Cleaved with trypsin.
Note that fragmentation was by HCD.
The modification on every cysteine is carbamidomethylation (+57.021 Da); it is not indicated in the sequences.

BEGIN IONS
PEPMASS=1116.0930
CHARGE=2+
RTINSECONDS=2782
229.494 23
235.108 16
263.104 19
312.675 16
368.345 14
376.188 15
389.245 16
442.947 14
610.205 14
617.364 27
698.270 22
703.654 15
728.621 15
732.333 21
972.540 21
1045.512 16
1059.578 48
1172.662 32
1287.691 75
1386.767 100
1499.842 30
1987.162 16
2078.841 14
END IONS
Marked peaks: 389.245 y3 +LTR | 617.364 y5 +DL | 972.540 y8 +NQI | 1059.578 y9 +S | 1172.662 y10 +L | 1287.691 y11 +D | 1386.767 y12 +V | 1499.842 y13 +I | 263.104 b2 +DF | 376.188 b3 +L | 732.333 b6 +NNQ | 235.108 a2
Match: DFLNNQIVDLSNQIDLLTR
Confidence in the match: 99%
Modified residues: none; Mass error: +5.4 ppm; Bonds covered: 10 of 18; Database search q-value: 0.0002